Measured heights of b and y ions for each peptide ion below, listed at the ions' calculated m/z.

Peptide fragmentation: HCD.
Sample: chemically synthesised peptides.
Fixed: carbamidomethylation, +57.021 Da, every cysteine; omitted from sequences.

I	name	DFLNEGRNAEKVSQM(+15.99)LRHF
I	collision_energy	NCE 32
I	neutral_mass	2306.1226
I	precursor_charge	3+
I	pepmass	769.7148
m/e, INTENSITY, label
166.0863, 19.2, y1
263.1026, 45.9, b2
303.1452, 15.0, y2
376.1867, 13.9, b3
459.2463, 8.3, y3
467.7318, 11.3, y7 2+
517.2660, 4.8, y8 2+
572.3303, 13.3, y4
581.3135, 6.5, y9 2+
619.2722, 7.4, b5
687.3441, 45.5, b12 2+
719.3657, 10.5, y5
730.8600, 9.2, b13 2+
738.3748, 22.9, y12 2+
844.9361, 11.0, y14 2+
847.4243, 23.6, y6
909.4574, 6.0, y15 2+
934.4564, 100.0, y7
966.4789, 58.4, y16 2+
1002.9996, 13.7, b17 2+
1017.4749, 6.7, b9
1023.0209, 13.8, y17 2+
1033.5248, 14.7, y8
1274.6124, 14.2, b11
END

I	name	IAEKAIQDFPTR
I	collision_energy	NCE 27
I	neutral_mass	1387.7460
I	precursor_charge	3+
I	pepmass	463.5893
m/e, INTENSITY, label
175.1190, 5.6, y1
185.1284, 17.0, b2
187.1133, 8.4, y3 2+
260.6476, 2.5, y4 2+
276.1666, 4.0, y2
313.6972, 0.3, b6 2+
314.1711, 1.2, b3
373.2194, 61.9, y3
377.7265, 2.0, b7 2+
435.2400, 6.5, b8 2+
438.7323, 0.4, y7 2+
442.2660, 4.0, b4
513.3031, 11.4, b5
520.2878, 34.3, y4
538.2984, 23.4, y9 2+
557.3006, 1.1, b10 2+
602.8196, 30.7, y10 2+
626.3872, 6.3, b6
635.3148, 32.8, y5
638.3383, 100.0, y11 2+
754.4457, 1.2, b7
763.3734, 21.3, y6
869.4727, 14.2, b8
876.4574, 14.4, y7
947.4945, 20.8, y8
1016.5411, 0.8, b9
1075.5895, 1.9, y9
END

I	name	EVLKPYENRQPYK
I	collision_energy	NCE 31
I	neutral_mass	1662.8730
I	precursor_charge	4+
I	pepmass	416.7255
m/e, INTENSITY, label
147.1128, 14.0, y1
229.1183, 1.1, b2
310.1761, 2.1, y2
398.8683, 9.6, y9 3+
403.2194, 8.1, y6 2+
407.2289, 6.3, y3
441.5666, 10.3, y10 3+
467.7407, 7.0, y7 2+
479.2613, 0.7, y11 3+
512.2841, 2.0, y12 3+
535.2875, 1.1, y4
549.2723, 13.5, y8 2+
565.3036, 1.6, b9 2+
597.7988, 100.0, y9 2+
661.8462, 3.9, y10 2+
805.4315, 3.7, y6
934.4741, 5.7, y7
1097.5375, 4.0, y8
END

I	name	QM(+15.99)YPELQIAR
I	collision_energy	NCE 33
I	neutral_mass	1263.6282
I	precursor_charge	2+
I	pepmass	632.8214
m/e, INTENSITY, label
175.1190, 11.8, y1
246.1561, 7.0, y2
276.1013, 17.1, b2
359.2401, 7.6, y3
413.7427, 31.1, y7 2+
439.1646, 2.5, b3
487.2987, 12.7, y4
495.2744, 5.4, y8 2+
600.3828, 22.7, y5
729.4254, 14.8, y6
826.4781, 100.0, y7
989.5414, 44.3, y8
1090.5238, 0.3, b9
1136.5769, 1.1, y9
END

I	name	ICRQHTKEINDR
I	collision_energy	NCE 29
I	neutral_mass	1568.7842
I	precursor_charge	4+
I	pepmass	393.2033
m/e, INTENSITY, label
175.1190, 83.8, y1
290.1459, 40.3, y2
404.1888, 84.2, y3
438.2327, 14.5, y7 2+
462.7452, 11.2, b7 2+
486.2406, 100.0, y11 3+
517.2729, 41.1, y4
527.2665, 14.6, b8 2+
646.3155, 50.1, y5
774.4105, 9.2, y6
END